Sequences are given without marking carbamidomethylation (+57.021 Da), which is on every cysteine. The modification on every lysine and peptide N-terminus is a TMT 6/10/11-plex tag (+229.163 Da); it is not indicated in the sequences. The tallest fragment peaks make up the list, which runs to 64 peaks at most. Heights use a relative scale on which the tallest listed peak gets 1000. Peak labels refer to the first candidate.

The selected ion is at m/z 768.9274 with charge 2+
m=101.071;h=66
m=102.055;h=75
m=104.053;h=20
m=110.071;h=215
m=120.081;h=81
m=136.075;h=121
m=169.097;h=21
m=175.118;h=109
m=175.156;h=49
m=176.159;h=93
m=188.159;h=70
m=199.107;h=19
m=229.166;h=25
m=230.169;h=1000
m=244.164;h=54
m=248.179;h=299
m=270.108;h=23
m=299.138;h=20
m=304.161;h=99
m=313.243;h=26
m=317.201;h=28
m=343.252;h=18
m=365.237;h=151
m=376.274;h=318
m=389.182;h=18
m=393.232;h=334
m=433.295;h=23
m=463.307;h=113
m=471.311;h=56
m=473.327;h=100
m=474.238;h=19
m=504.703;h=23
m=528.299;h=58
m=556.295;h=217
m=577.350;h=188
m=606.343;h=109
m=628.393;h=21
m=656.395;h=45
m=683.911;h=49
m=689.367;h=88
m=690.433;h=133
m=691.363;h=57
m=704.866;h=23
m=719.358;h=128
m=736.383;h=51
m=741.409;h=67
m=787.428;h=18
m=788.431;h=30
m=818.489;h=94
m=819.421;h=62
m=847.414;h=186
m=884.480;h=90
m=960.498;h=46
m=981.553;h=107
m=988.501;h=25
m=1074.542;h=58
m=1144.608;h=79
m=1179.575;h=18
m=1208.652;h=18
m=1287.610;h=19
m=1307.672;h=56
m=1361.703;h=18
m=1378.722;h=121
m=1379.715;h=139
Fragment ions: 376.274 -> y1+; 463.307 -> y2+; 577.350 -> y3+; 690.433 -> y4+; 818.489 -> y5+; 981.553 -> y6+; 1144.608 -> y7+; 393.232 -> b1+; 556.295 -> b2+; 719.358 -> b3+; 847.414 -> b4+; 960.498 -> b5+; 1074.542 -> b6+; 365.237 -> a1+; 528.299 -> a2+; 691.363 -> a3+; 819.421 -> a4+; 101.071 -> imm(Q); 136.075 -> imm(Y); 230.169 -> whole tag
Best hit: YYYQLNSK
Reliability: 99%
Elemental formula: C67[13C]8H111N13[15N]2O19 | Error: +0.8 ppm | Share of listed intensity explained: 58% | From protein: E3 SUMO-protein ligase CBX4 (CBX4, O00257) | Position in protein: 150-157 | Protein's organism: Homo sapiens | Measured neutral mass: 1535.840 Da | Residues the ladder does not order: none

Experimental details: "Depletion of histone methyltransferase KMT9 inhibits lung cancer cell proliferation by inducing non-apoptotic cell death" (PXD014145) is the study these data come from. The sample under study is from Homo sapiens. The digesting enzyme was trypsin. Spectra from Q Exactive, fragmentation method HCD.